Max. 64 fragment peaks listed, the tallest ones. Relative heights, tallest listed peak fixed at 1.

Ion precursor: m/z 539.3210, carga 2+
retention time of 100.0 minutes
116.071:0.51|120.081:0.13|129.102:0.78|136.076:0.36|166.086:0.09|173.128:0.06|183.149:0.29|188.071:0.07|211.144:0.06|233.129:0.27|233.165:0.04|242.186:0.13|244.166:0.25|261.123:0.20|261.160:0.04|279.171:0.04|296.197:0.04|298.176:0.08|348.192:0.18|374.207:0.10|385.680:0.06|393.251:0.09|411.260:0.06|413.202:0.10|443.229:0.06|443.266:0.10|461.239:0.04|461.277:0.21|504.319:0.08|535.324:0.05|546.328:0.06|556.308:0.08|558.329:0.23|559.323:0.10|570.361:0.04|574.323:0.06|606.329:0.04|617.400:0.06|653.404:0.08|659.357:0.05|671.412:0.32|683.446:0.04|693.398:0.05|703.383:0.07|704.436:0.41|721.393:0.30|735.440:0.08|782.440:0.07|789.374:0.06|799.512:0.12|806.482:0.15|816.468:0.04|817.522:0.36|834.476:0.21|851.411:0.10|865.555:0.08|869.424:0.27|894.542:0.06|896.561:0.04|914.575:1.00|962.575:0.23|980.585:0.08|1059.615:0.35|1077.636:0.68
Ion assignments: 116.071 y1, 120.081 immonium F, 136.076 immonium Y, 183.149 internal PI-28, 211.144 internal PI, 233.129 a2, 233.165 internal IF-28, 242.186 internal IK, 244.166 y2, 261.123 b2, 261.160 internal IF, 298.176 internal PIS, 348.192 internal SIF, 374.207 b3, 411.260 internal PISI, 443.229 b4-18, 461.239 b4, 461.277 internal ISIF, 504.319 y4, 546.328 a5, 556.308 b5-18, 558.329 internal PISIF, 574.323 b5, 617.400 y5, 671.412 internal PISIFI, 693.398 a6, 703.383 b6-18, 704.436 y6, 721.393 b6, 799.512 y7-18, 806.482 a7, 816.468 b7-18, 817.522 y7, 834.476 b7, 896.561 y8-18, 914.575 y8, 962.575 b8, 1077.636 p
Call: YPISIFIKP (very strong)
Mods: none | Elemental formula: C55H84N10O12 | Precursor error: +0.4 ppm | Explained intensity: 72% | Bond coverage: 8 of 8 | From protein: Disks large homolog 1 (DLG1, Q12959) | Precursor neutral mass: 1076.627 Da | Order taken from the database: none

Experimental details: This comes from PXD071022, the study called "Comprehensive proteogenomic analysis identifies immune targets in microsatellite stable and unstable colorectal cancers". Organism of origin: Homo sapiens. Sample details: material: primary tumor tissue (colon); clinical group: colorectal adenocarcinoma; extract: HLA class I peptides (W6/32 immunoprecipitation). Digestion protocol: none (no protease). Acquisition was done on Orbitrap Ascend.